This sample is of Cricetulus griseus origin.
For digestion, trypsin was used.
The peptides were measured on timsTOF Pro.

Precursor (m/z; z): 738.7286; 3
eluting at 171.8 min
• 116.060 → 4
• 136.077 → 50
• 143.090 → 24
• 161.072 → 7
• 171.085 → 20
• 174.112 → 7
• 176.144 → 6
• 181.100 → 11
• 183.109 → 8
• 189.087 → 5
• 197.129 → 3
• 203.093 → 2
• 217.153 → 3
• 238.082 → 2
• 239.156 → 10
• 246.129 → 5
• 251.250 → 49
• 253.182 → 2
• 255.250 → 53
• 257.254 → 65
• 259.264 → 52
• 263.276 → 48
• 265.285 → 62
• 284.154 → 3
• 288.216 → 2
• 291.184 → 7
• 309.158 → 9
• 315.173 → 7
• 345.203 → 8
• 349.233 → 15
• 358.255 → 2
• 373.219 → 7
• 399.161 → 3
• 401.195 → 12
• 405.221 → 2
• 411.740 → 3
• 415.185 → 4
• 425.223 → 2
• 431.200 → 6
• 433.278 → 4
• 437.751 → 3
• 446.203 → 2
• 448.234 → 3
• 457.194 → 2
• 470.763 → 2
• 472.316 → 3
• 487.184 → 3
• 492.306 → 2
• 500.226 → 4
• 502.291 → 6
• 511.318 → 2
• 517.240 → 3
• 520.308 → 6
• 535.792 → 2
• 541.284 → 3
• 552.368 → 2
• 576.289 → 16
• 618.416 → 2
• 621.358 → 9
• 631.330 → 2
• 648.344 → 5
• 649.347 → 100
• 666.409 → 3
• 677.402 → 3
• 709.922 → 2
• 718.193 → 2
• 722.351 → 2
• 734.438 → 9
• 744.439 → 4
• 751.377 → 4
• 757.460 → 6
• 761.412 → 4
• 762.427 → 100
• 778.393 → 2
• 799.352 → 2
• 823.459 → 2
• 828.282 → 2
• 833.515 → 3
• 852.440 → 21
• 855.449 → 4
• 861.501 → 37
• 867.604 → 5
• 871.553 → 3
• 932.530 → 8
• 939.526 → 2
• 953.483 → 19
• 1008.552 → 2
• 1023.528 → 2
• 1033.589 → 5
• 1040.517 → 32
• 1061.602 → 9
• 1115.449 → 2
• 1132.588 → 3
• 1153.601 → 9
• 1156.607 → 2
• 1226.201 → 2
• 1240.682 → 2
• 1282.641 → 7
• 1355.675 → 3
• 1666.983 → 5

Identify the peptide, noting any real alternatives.
(tmtpro)-GASELVAELSTLYQC(cam)IR 99%

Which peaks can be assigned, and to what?
ion	m/z
y3	448.234
y4	576.289
y6	852.440
y7	953.483
y8	1040.517
y9	1153.601
y10	1282.641
b2	433.278
b3	520.308
b4	649.347
b5	762.427
b6	861.501
b7	932.530
y3-NH3	431.200
b3-H2O	502.291
b4-H2O	631.330
a3	492.306
a5	734.438
imm(Y)	136.077